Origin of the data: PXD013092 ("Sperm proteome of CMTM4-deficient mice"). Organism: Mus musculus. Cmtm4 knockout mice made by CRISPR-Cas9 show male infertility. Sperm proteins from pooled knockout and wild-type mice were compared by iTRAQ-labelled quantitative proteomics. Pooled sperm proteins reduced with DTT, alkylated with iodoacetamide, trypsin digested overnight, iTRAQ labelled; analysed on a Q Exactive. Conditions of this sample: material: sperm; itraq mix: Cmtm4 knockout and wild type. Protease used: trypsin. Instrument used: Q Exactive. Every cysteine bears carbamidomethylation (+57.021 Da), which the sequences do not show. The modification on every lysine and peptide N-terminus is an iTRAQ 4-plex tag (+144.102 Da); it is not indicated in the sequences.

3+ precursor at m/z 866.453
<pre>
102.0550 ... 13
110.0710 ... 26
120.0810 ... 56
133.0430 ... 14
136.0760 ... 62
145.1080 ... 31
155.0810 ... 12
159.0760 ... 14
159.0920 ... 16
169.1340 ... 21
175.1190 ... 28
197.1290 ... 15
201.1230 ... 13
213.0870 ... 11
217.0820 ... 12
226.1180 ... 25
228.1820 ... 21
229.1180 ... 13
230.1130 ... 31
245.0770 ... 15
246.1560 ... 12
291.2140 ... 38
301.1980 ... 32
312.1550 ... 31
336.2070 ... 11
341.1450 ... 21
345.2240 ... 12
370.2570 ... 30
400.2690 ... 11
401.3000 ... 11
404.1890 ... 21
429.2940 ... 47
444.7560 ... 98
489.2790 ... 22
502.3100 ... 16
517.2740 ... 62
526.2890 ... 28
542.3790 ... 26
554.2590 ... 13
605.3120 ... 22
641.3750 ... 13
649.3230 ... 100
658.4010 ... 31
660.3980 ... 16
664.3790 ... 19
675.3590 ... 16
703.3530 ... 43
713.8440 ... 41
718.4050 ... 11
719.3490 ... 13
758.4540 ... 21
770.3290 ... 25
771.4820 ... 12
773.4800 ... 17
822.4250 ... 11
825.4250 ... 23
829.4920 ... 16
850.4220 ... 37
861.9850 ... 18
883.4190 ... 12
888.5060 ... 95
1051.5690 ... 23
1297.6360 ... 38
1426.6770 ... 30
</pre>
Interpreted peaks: 649.3230 -> b9 2+ | 444.7560 -> b6 2+ | 888.5060 -> b6 | 136.0760 -> imm. Y | 429.2940 -> int(GVK) | 713.8440 -> b10 2+ | 1297.6360 -> b9 | 230.1130 -> y2 | 658.4010 -> y5 | 145.1080 -> intact tag | 370.2570 -> int(KP) | 1426.6770 -> b10 | 526.2890 -> b7 2+ | 542.3790 -> int(IGVK) | 1051.5690 -> b7 | 169.1340 -> int(VP-CO) | 773.4800 -> b5 | 502.3100 -> y3 | 660.3980 -> b4 | 245.0770 -> int(DE) | 197.1290 -> int(VP) | 159.0760 -> int(AS) | 102.0550 -> imm. E | 641.3750 -> y5-NH3 | 201.1230 -> int(ID-CO) | 229.1180 -> int(ID) | 217.0820 -> int(SE) | 771.4820 -> y6 | 213.0870 -> y2-NH3
Proposed peptides:
1) RVPYIDYMDEIASEIGVKPN	99%
Modifications: only the fixed ones | Explained intensity: 54% | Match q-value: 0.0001 | Taxon: Mus musculus | Observed mass: 2596.337 Da